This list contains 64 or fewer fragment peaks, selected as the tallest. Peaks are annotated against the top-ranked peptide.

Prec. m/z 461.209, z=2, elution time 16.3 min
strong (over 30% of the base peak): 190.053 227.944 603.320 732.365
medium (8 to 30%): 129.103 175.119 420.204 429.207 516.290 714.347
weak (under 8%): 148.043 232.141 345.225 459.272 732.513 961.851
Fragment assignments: 732.365 = y7, 190.053 = b1, 603.320 = y6, 516.290 = y5, 714.347 = y7-18, 429.207 = parent-64(2+), 175.119 = y1, 459.272 = y4, 345.225 = y3, 232.141 = y2
Leading candidate: [Acetyl]-M[Oxidation]ESGNLGR (confidence 99%)
Elemental formula: C35H60N12O15S
Explained intensity: 77%
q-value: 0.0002
Protein's organism: Heterocephalus glaber
Measured neutral mass: 920.403 Da
Residues the ladder does not order: none

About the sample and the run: Species listed for the study: Mus musculus and Heterocephalus glaber. Conditions of this sample: extract: in-gel tryptic digest. The digestion used trypsin. Instrument = Orbitrap Exploris 480; fragmentation = HCD.